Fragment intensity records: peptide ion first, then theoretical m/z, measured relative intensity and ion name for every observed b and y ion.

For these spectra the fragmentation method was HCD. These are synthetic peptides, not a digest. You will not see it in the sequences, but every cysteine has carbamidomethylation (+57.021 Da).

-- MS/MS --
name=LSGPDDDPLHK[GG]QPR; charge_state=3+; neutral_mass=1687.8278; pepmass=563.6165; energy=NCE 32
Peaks
175.119: 50 [y1]
201.123: 220 [b2]
258.145: 10 [b3]
272.172: 270 [y2]
390.217: 270 [y5²⁺]
400.230: 260 [y3]
446.759: 20 [y6²⁺]
470.225: 30 [b5]
495.286: 859 [y7²⁺]
552.799: 250 [y8²⁺]
610.313: 370 [y9²⁺]
642.368: 470 [y4]
667.826: 559 [y10²⁺]
700.278: 20 [b7]
716.352: 579 [y11²⁺]
744.863: 939 [y12²⁺]
779.427: 490 [y5]
788.379: 999 [y13²⁺]
892.511: 90 [y6]
989.564: 719 [y7]
1104.591: 80 [y8]
1219.618: 50 [y9]
1334.645: 70 [y10]

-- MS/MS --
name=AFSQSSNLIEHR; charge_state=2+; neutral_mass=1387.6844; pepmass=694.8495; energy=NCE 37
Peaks
175.119: 430 [y1]
219.113: 420 [b2]
306.145: 80 [b3]
312.178: 629 [y2]
441.220: 380 [y3]
478.251: 30 [y8²⁺]
554.305: 370 [y4]
585.797: 40 [y10²⁺]
667.389: 210 [y5]
781.432: 250 [y6]
835.394: 10 [b8]
868.464: 529 [y7]
955.496: 999 [y8]
1083.554: 180 [y9]
1170.586: 470 [y10]

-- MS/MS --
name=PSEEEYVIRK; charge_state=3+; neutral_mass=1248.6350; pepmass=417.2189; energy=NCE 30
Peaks
147.113: 50 [y1]
185.092: 90 [b2]
208.653: 40 [y3²⁺]
258.187: 100 [y4²⁺]
303.214: 170 [y2]
314.135: 140 [b3]
339.719: 90 [y5²⁺]
404.240: 20 [y6²⁺]
416.298: 999 [y3]
443.177: 330 [b4]
468.761: 70 [y7²⁺]
515.366: 779 [y4]
533.282: 60 [y8²⁺]
572.220: 470 [b5]
576.798: 290 [y9²⁺]
678.430: 370 [y5]
735.283: 100 [b6]
807.472: 150 [y6]
936.515: 160 [y7]